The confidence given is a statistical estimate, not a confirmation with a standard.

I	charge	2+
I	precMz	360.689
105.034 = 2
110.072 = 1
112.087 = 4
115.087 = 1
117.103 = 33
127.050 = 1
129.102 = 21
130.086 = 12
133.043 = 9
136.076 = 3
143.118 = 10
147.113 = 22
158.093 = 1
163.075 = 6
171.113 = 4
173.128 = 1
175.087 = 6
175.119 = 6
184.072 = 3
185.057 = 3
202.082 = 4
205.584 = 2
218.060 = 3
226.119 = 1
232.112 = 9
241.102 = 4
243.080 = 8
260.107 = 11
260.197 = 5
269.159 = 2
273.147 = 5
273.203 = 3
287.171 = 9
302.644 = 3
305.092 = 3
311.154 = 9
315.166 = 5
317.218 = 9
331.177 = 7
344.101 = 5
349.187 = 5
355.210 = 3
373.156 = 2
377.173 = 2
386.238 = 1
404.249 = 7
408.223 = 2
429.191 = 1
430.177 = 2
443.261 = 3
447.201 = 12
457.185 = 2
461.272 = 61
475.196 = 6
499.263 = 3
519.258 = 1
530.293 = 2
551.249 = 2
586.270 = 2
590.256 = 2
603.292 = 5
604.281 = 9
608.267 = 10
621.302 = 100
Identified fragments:
y(1): 147.113
y(2): 260.197
y(3): 317.218
y(4): 404.249
y(5): 461.272
y(6): 621.302
y(6) 2+: 311.154
b(2): 260.107
y(1)-H2O: 129.102
y(1)-NH3: 130.086
y(4)-H2O: 386.238
y(5)-H2O: 443.261
y(6)-H2O: 603.292
y(6)-NH3: 604.281
y(6)-NH3 2+: 302.644
a(2): 232.112
int. GL-CO: 143.118
int. GL: 171.113
int. GSG-H2O: 184.072
int. GSG: 202.082
int. C[+57.0215]G: 218.060
int. C[+57.0215]GS: 305.092
int. GSGL: 315.166
imm(C(cam)): 133.043
Shortlist:
  VC[+57.0215]GSGLK	99%
Modified residues: carbamidomethylation on C2; Theoretical neutral mass: 719.3636 Da; Explained intensity: 65%; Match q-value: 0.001; Taxon: Burkholderia thailandensis; Observed mass: 719.363 Da; Stretches of unproven order: none

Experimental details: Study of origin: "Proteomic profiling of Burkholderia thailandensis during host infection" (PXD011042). The study's record names Homo sapiens and Burkholderia thailandensis. The sample: extract: total lysate (input); fraction: gel band 9. Digestion was done with trypsin. Data were collected on Q Exactive.